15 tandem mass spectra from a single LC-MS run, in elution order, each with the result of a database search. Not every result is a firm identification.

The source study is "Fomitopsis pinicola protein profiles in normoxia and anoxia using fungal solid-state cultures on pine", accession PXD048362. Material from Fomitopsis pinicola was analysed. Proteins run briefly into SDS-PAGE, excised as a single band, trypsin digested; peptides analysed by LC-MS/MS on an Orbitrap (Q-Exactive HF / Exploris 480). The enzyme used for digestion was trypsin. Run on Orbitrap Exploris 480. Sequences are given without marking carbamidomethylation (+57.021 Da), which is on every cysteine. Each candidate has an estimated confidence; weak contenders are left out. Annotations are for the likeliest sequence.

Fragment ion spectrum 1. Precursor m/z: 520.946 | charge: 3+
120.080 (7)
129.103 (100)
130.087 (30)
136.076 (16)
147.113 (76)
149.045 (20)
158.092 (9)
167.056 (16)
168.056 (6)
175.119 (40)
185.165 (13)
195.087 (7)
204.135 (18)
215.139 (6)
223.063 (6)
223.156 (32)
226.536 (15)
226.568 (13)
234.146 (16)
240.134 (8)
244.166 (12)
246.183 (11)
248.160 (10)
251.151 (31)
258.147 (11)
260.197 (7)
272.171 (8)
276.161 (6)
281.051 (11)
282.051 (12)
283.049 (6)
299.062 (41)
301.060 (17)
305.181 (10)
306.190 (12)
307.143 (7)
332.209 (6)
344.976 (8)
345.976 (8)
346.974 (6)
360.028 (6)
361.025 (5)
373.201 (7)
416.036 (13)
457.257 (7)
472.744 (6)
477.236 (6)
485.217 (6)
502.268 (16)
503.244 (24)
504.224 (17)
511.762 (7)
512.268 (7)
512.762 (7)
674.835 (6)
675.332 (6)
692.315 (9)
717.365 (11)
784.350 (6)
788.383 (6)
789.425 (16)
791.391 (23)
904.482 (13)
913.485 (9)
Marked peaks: 129.10 [y1-H2O]; 147.11 [y1]; 130.09 [y1-NH3]; 234.15 [y2]; 185.17 [a2]; 717.37 [y6]; 675.33 [y12++ isotope]; 788.38 [y7]; 674.84 [y12++]
Likeliest peptide: IVKETTTAPDRDSK, 90%
Cleavages seen: 5 of 13
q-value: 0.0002

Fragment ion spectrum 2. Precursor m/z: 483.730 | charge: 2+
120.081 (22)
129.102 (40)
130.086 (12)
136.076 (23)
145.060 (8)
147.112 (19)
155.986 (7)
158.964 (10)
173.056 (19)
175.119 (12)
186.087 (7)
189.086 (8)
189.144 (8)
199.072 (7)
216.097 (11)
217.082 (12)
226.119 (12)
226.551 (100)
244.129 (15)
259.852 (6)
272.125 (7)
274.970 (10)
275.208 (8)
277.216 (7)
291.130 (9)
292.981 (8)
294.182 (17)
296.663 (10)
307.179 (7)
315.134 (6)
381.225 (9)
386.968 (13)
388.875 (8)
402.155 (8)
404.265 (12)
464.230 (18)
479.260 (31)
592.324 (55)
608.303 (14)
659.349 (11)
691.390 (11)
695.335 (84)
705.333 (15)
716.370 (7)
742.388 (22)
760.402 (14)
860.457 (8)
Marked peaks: 695.34 [y6]; 129.10 [y1-H2O]; 479.26 [y4]; 120.08 [immonium F]; 147.11 [y1]; 173.06 [b2]; 294.18 [y2]; 244.13 [a3]; 608.30 [y5]; 130.09 [y1-NH3]; 145.06 [a2]; 272.13 [b3]
Likeliest peptide: DGVSEGQFK, 99%
Cleavages seen: 6 of 8
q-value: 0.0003
Apparently also in the isolation window: ELRPYTVGMTRK [z=3] - 592.32 [y5]; 659.35 [b5]; 691.39 [y6]; 760.40 [b6]

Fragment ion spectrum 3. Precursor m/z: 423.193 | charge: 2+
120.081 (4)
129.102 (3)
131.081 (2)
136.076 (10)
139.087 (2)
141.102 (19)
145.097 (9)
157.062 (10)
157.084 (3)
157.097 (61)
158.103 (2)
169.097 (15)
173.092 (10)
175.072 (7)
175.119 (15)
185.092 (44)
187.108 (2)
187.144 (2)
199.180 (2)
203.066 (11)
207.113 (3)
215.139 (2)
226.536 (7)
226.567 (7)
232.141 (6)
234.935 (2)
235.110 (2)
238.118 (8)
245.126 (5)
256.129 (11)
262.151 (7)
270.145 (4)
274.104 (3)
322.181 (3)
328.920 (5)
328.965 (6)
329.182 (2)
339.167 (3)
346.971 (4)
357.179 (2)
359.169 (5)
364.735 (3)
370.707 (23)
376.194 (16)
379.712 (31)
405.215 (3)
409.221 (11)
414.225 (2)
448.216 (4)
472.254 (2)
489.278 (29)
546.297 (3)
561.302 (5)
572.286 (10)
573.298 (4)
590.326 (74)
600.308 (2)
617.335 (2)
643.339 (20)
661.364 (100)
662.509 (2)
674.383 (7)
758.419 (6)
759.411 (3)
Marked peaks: 175.12 [y1]; 409.22 [y3]; 203.07 [b2]; 572.29 [y4]; 136.08 [immonium Y]; 262.15 [y2]; 175.07 [a2]; 245.13 [y2-NH3]; 120.08 [immonium F]; 274.10 [b3]
Likeliest peptide: SDAYFSR, 90%
Cleavages seen: 5 of 6
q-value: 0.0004

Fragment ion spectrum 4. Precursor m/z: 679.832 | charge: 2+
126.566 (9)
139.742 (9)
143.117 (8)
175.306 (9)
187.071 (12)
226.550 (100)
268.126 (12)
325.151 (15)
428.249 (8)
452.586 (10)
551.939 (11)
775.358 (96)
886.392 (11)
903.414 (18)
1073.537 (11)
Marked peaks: 775.36 [y7]; 903.41 [y8]; 325.15 [b4-H2O]; 268.13 [b3-H2O]; 187.07 [b2]; 1073.54 [y10]; 886.39 [y8-NH3]
Likeliest peptide: EGVGLQPGETESR, 90%
Cleavages seen: 4 of 12
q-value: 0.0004

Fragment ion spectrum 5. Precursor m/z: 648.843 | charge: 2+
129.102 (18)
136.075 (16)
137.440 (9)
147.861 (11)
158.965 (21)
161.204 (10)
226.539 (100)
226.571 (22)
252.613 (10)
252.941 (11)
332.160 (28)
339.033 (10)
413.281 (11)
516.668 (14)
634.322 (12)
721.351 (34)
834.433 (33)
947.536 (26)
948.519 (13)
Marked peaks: 721.35 [y6]; 834.43 [y7]; 332.16 [b3-H2O]; 136.08 [immonium Y]; 634.32 [y5]
Likeliest peptide: YSVILSSDEKR, 90%
Cleavages seen: 3 of 10
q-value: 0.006

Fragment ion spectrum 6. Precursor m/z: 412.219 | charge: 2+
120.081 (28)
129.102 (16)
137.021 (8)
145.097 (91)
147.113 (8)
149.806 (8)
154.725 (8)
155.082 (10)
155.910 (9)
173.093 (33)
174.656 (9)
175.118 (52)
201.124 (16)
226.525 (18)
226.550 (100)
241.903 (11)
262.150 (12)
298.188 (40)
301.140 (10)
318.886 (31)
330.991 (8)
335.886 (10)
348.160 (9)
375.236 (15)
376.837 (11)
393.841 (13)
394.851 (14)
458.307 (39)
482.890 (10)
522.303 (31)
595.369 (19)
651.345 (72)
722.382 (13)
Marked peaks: 145.10 [a2]; 651.35 [y5]; 175.12 [y1]; 173.09 [b2]; 522.30 [y4]; 120.08 [immonium F]; 201.12 [int LS]; 375.24 [y3]; 722.38 [y6]; 262.15 [y2]; 155.08 [b2-H2O]
Likeliest peptide: TAEFLSR, 99%
Cleavages seen: 6 of 6
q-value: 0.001

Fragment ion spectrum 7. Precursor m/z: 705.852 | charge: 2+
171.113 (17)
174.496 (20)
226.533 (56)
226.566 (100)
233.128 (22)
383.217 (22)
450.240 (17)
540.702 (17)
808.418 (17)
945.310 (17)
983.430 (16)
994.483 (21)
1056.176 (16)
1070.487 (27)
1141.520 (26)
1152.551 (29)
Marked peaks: 1070.49 [y10]; 1141.52 [y11]; 450.24 [y4]; 171.11 [b2]
Likeliest peptide: IGVASTNNGFSSTR, 90%
Cleavages seen: 4 of 13
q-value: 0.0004

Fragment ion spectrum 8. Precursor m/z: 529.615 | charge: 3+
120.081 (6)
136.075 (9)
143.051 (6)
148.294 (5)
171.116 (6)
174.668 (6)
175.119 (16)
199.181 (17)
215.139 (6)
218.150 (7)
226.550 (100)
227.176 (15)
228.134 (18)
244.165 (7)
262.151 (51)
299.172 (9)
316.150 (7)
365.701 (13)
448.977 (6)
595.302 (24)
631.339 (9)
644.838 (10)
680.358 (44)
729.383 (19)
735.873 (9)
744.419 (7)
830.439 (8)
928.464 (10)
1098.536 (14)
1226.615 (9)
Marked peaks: 262.15 [y2]; 680.36 [y12++]; 595.30 [y10++]; 228.13 [b2]; 175.12 [y1]; 644.84 [y11++]; 735.87 [y13-NH3++]; 299.17 [b3]; 120.08 [immonium F]
Likeliest peptide: VQAVPVRPESFDSR, 90%
Cleavages seen: 5 of 13
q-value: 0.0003

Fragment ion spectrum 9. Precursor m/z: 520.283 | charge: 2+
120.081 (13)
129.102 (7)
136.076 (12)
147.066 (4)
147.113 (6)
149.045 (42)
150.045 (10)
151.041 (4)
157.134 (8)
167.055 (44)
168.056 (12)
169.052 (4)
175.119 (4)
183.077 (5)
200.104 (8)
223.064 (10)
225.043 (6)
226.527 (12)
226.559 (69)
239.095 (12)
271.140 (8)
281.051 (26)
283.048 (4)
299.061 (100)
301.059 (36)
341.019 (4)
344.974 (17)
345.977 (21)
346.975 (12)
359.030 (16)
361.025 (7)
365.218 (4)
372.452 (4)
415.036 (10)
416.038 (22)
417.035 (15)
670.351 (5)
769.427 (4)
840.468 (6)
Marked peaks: 120.08 [immonium F]; 200.10 [b2]; 271.14 [b3]; 129.10 [y1-H2O]; 147.11 [y1]; 840.47 [y8]; 670.35 [y6]; 183.08 [b2-NH3]; 365.22 [y3]; 769.43 [y7]
Likeliest peptide: AQAVFSAFAK, 90%
Cleavages seen: 5 of 9
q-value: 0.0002

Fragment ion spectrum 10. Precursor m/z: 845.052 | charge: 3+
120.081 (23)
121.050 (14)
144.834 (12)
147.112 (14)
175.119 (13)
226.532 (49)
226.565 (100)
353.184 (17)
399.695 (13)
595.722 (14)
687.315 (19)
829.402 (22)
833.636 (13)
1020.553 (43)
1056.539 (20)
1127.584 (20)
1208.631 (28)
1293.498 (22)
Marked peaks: 120.08 [immonium F]; 829.40 [y7]; 1293.50 [b11]; 1127.58 [y10]; 1056.54 [y9]; 687.32 [b6]; 147.11 [y1]
Likeliest peptide: RQEDGTFNDDDLANLLHDSTEK, 90%
Cleavages seen: 6 of 21
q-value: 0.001

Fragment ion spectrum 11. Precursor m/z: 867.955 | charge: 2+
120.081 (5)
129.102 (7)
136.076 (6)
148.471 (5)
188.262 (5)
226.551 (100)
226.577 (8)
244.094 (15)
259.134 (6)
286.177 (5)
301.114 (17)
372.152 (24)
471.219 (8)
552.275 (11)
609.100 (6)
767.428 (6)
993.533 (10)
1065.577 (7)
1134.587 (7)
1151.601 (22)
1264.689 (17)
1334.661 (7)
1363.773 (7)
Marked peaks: 372.15 [b4]; 1151.60 [y12]; 301.11 [b3]; 1264.69 [y13]; 244.09 [b2]; 552.28 [y5]; 993.53 [y10]; 471.22 [b5]; 1363.77 [y14]; 1134.59 [y12-NH3]; 129.10 [y1-H2O]; 120.08 [immonium F]
Likeliest peptide: NEGAVISASGALINFSGK, 90%
Cleavages seen: 7 of 17
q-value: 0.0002

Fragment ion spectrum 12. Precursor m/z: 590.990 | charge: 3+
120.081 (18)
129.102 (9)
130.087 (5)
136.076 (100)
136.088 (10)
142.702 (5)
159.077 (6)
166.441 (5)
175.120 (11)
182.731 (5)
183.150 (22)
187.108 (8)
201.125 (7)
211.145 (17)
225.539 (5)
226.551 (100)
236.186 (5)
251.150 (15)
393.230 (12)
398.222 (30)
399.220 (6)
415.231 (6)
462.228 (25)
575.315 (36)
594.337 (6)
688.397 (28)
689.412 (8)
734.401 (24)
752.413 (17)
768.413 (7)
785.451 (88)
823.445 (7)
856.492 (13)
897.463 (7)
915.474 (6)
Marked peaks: 136.08 [immonium Y]; 785.45 [y7]; 575.32 [y5]; 398.22 [b3]; 688.40 [y6]; 462.23 [y4]; 734.40 [b14++]; 183.15 [int PL-CO]; 120.08 [immonium F]; 752.41 [b7]; 211.15 [int PL]; 251.15 [b2]; 856.49 [y8]; 393.23 [y7++]; 175.12 [y1]; 201.13 [int LS]; 768.41 [y7-NH3]; 897.46 [b8-H2O]; 594.34 [b5]; 915.47 [b8]; 159.08 [int AS]
Likeliest peptide: IHFPVASYAPLLSAER, 99%
Cleavages seen: 11 of 15
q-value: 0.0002

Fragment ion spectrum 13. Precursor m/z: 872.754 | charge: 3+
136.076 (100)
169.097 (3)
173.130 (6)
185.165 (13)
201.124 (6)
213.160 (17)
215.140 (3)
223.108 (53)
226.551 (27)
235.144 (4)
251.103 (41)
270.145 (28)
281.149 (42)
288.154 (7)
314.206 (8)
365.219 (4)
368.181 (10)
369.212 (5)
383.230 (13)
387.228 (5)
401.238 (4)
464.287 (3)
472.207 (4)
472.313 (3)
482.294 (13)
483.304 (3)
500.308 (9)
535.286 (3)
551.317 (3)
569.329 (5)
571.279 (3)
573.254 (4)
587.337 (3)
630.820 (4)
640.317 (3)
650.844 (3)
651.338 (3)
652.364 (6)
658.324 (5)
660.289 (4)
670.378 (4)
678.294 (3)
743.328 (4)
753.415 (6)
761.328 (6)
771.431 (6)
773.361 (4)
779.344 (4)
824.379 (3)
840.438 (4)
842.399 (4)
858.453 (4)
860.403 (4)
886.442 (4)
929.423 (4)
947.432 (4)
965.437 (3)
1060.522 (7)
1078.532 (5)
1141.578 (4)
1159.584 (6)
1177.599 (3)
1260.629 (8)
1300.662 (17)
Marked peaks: 136.08 [immonium Y]; 1300.66 [y12]; 658.32 [y6]; 886.44 [y8]; 773.36 [y7]; 640.32 [y6-H2O]; 650.84 [y12++]
Likeliest peptide: QSNVYNQYGYVPFAVLDTHSTGR, 60%

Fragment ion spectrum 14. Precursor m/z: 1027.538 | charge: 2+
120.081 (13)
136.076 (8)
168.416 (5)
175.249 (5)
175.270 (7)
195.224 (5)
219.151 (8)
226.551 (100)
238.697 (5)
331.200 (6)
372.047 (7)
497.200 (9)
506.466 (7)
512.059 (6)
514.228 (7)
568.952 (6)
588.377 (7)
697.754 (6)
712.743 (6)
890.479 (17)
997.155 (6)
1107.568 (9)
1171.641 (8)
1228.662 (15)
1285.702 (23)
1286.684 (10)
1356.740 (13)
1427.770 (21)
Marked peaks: 1285.70 [y13]; 1427.77 [y15]; 890.48 [y8]; 1228.66 [y12]; 1356.74 [y14]; 120.08 [immonium F]; 497.20 [b6-NH3]; 1171.64 [y11]; 514.23 [b6]
Likeliest peptide: AANDAAIAAGGPAIPAITEGFR, 90%
Cleavages seen: 7 of 21
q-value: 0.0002

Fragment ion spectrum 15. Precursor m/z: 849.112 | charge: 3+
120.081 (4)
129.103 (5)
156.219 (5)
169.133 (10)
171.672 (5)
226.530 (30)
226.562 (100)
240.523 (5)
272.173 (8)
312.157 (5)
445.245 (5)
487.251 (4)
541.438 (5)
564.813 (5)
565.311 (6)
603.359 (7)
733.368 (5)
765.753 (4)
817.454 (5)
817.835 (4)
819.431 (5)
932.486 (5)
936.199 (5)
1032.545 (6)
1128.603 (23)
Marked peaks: 1128.60 [y10]; 272.17 [y2]; 603.36 [y5]; 565.31 [y10++ isotope]; 817.45 [y7]; 312.16 [int PVD]; 564.81 [y10++]; 932.49 [y8]; 120.08 [immonium F]
Likeliest peptide: YTVSAGTAVPVLEEPVDVDFALPR, 60%